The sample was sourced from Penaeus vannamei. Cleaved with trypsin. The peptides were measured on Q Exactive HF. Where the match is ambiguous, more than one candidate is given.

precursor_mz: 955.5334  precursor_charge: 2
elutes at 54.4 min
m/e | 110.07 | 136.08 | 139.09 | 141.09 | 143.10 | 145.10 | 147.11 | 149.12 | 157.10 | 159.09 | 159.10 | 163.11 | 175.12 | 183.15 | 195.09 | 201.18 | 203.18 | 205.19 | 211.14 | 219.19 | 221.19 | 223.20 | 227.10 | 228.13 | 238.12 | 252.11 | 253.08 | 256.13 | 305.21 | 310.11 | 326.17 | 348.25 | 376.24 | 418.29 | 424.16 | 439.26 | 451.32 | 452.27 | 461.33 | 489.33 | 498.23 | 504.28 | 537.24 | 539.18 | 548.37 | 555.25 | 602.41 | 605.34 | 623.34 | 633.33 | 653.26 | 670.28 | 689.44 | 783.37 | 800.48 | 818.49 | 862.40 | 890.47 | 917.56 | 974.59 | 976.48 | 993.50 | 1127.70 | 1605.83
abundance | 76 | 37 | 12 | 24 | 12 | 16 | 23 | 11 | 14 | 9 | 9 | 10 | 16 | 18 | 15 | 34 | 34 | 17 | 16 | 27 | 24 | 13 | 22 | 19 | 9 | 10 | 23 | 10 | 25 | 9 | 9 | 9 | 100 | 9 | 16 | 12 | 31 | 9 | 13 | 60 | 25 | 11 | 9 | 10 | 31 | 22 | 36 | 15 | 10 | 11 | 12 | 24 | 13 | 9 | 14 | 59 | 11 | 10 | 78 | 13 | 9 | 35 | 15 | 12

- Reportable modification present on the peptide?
  Yes, list an iTRAQ 8-plex tag on the N-terminus.

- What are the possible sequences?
  1. [iTRAQ8plex]-AILSEVPLIDGHNDL | 99%

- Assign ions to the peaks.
  y4 = 498.23, y5 = 555.25, y6 = 670.28, y7 = 783.37, y9 = 993.50, b1 = 376.24, b2 = 489.33, b3 = 602.41, b4 = 689.44, b5 = 818.49, b6 = 917.56, b8 = 1127.70, y5-H2O = 537.24, y6-NH3 = 653.26, y9-NH3 = 976.48, b5-H2O = 800.48, a1 = 348.25, a2 = 461.33, PL-CO internal = 183.15, GH internal = 195.09, PL internal = 211.14, HN internal = 252.11, EVP internal = 326.17, DGHN internal = 424.16, EVPL internal = 439.26, PLIDGH internal = 633.33, H immonium = 110.07